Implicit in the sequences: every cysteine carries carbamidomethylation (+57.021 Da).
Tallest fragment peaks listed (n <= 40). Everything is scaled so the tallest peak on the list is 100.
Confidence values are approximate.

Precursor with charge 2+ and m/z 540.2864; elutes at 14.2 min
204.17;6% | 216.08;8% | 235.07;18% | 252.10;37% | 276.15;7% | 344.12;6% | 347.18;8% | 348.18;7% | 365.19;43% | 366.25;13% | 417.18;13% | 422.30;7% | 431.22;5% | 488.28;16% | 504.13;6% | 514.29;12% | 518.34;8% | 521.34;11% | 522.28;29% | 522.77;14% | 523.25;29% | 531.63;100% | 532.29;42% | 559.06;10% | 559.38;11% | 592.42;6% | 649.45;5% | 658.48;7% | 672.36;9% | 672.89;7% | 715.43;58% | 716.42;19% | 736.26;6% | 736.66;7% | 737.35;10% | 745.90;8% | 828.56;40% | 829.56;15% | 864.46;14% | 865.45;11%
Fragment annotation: 417.18 (y5); 488.28 (y6 +A); 559.38 (y7 +A); 658.48 (y8 +V); 715.43 (y9 +G); 828.56 (y10 +L); 252.10 (b2 +NH); 365.19 (b3 +L); 422.30 (b4 +G); 521.34 (b5 +V); 592.42 (b6 +A); 235.07 (b2-NH3); 347.18 (b3-H2O); 504.13 (b5-NH3); 531.63 (prec-H2O^2+); 366.25 (b3 isotope); 716.42 (y9 isotope); 829.56 (y10 isotope)
Suggested sequence: NHLGVAAGGGAR (prob. 0.99)
Elemental formula: C44H74N18O14
Share of listed intensity explained: 62%
Backbone bonds with an ion: 6 of 11
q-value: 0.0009
Taxon: Prymnesium parvum
Observed mass: 1078.558 Da
Residues whose order the peaks leave open: N1-H2, G8-R12

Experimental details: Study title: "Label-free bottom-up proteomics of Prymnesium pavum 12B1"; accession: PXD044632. Species: Prymnesium parvum. Sample details: strain: 12B1; material: lyophilized cell pellet; extract: tryptic peptides (urea/SDS lysate). The digesting enzyme was trypsin. How were the spectra acquired? On Orbitrap Fusion, using CID. Expect fragment mass errors of up to 0.5 m/z.